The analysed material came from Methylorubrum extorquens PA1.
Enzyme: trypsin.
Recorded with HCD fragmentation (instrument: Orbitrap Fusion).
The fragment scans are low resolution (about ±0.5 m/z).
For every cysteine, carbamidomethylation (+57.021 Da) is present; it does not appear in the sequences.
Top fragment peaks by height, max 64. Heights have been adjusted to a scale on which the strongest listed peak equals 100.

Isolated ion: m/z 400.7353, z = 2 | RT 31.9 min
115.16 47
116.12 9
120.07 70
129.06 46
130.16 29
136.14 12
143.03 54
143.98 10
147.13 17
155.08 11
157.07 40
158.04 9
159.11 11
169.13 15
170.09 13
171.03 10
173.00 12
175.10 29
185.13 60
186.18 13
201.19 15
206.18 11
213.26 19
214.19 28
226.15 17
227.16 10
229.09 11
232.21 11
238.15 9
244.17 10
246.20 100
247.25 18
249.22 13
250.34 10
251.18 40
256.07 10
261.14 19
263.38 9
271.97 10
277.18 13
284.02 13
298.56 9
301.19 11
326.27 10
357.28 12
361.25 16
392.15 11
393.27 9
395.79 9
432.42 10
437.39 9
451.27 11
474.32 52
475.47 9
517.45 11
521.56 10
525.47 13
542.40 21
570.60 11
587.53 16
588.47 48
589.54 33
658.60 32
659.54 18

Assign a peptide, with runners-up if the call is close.
AAALLDAR
Conf.: high, 99%
Alternatives: nothing close

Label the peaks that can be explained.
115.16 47 a2
116.12 9 ?
120.07 70 ?
129.06 46 ?
130.16 29 ?
136.14 12 ?
143.03 54 b2
143.98 10 ?
147.13 17 ?
155.08 11 ?
157.07 40 y1-H2O
158.04 9 ?
159.11 11 ?
169.13 15 ?
170.09 13 ?
171.03 10 ?
173.00 12 ?
175.10 29 y1
185.13 60 ?
186.18 13 ?
201.19 15 ?
206.18 11 ?
213.26 19 ?
214.19 28 b3
226.15 17 ?
227.16 10 ?
229.09 11 ?
232.21 11 ?
238.15 9 ?
244.17 10 ?
246.20 100 y2
247.25 18 ?
249.22 13 ?
250.34 10 ?
251.18 40 ?
256.07 10 ?
261.14 19 ?
263.38 9 ?
271.97 10 ?
277.18 13 ?
284.02 13 ?
298.56 9 ?
301.19 11 ?
326.27 10 ?
357.28 12 ?
361.25 16 y3
392.15 11 ?
393.27 9 ?
395.79 9 ?
432.42 10 ?
437.39 9 ?
451.27 11 ?
474.32 52 y4
475.47 9 y4 isotope
517.45 11 ?
521.56 10 ?
525.47 13 ?
542.40 21 ?
570.60 11 ?
587.53 16 y5
588.47 48 ?
589.54 33 ?
658.60 32 y6
659.54 18 y6 isotope

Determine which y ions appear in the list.
y1, y2, y3, y4, y5 and y6.

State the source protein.
Chemotaxis protein CheW (BK022_02300, A0A1S1P9I9), residues 15 to 22 (not unique: other genes encoding it, 2).

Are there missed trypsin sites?
No missed cleavages.

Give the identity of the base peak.
That's y2 at m/z 246.20, in other words the last 2 residues (AR), charge 1+.